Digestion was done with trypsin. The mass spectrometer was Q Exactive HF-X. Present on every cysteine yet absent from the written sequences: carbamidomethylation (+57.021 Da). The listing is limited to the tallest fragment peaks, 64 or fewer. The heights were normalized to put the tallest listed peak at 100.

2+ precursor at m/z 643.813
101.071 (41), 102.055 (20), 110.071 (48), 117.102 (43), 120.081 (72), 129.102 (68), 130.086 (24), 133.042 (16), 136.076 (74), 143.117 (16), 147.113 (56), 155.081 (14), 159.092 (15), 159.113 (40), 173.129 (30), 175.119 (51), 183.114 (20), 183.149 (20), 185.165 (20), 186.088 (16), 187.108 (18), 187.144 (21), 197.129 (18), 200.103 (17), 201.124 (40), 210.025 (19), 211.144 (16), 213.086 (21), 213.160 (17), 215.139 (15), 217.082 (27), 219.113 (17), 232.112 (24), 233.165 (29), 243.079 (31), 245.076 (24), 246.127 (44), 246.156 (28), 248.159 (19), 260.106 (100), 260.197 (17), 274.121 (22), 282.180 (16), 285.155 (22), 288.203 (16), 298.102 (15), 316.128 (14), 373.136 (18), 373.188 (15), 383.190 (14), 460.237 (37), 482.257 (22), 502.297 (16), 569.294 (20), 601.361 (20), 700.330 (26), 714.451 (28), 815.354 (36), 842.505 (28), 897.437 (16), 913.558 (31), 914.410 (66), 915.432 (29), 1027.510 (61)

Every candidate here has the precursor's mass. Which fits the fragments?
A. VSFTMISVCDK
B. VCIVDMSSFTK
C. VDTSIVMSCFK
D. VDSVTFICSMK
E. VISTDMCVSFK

The answer is B. Matched b and y ions: 2 for A, 10 for B, 1 for C, 1 for D and 2 for E.

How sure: very likely
Assignments: 120.08 (F immonium); 129.10 (y1-H2O); 130.09 (y1-NH3); 133.04 (C(cam) immonium); 147.11 (y1); 232.11 (a2); 248.16 (y2); 260.11 (b2); 285.16 (y5++); 373.19 (b3); 482.26 (y4); 569.29 (y5); 700.33 (y6); 815.35 (y7); 1027.51 (y9)